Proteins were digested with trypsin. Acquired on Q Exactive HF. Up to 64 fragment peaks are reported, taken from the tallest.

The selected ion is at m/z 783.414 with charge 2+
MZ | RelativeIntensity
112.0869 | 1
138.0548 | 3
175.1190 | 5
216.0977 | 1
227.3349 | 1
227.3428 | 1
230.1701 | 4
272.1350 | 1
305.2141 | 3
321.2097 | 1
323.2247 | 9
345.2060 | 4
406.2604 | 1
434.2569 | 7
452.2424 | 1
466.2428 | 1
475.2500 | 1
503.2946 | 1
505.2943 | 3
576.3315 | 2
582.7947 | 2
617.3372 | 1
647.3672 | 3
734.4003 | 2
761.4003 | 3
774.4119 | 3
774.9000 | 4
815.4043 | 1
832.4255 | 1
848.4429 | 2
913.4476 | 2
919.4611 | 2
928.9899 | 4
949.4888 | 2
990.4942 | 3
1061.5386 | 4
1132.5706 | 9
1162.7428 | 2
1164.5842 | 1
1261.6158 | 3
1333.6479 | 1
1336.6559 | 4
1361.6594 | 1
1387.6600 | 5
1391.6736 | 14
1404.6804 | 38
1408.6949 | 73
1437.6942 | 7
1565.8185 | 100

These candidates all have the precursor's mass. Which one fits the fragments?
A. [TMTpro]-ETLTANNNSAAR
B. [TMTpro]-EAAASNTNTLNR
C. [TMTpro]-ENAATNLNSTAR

B
Matching the b and y ions to the spectrum gives 3 for A, 16 for B and 3 for C.

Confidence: confident, 99%
Fragment assignments:
y1	175.1190
y4	503.2946
y5	617.3372
y7	832.4255
y8	919.4611
y9	990.4942
y10	1061.5386
y11	1132.5706
b1	434.2569
b2	505.2943
b3	576.3315
b4	647.3672
b5	734.4003
b6	848.4429
b7	949.4888
b9	1164.5842
y2-NH3	272.1350
y7-NH3	815.4043
a1	406.2604
p-H2O++	774.4119
p-NH3++	774.9000
p	1565.8185
imm R-NH3	112.0869
cleaved tag	305.2141